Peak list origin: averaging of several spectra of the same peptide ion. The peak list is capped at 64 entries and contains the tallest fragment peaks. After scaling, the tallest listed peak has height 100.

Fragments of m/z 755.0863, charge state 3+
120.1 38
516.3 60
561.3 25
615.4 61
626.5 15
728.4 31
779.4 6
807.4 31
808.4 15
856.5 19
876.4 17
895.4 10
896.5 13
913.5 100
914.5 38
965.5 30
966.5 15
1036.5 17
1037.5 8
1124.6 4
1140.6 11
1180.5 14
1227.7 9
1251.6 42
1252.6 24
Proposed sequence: KGEFVFVSAASGAVGQIVGQLAK
Posterior probability: 99%
Next best: none close
Modifications: none; Formula: C103H167N27O30; Monoisotopic mass: 2262.2372 Da; Intensity explained: 99%; Cleavages seen: 12 of 22; Order not fixed by the main ion series: K1-V5, F6-V7, S8-A9, G19-K23
Assigned peaks: {"516.3": "y5", "615.4": "y6", "728.4": "y7", "856.5": "y8", "913.5": "y9", "1140.6": "y12", "1227.7": "y13", "561.3": "b5", "807.4": "b7", "965.5": "b9", "1036.5": "b10", "1180.5": "b12", "1251.6": "b13", "626.5": "b13^2+", "895.4": "y9-H2O", "896.5": "y9-NH3", "876.4": "b8-H2O", "779.4": "a7", "120.1": "imm(F)", "808.4": "b7 isotope", "914.5": "y9 isotope", "966.5": "b9 isotope", "1037.5": "b10 isotope", "1252.6": "b13 isotope"}

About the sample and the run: Sample: Zea mays. Fragmented by HCD. Fragment m/z values are accurate only to about 0.5.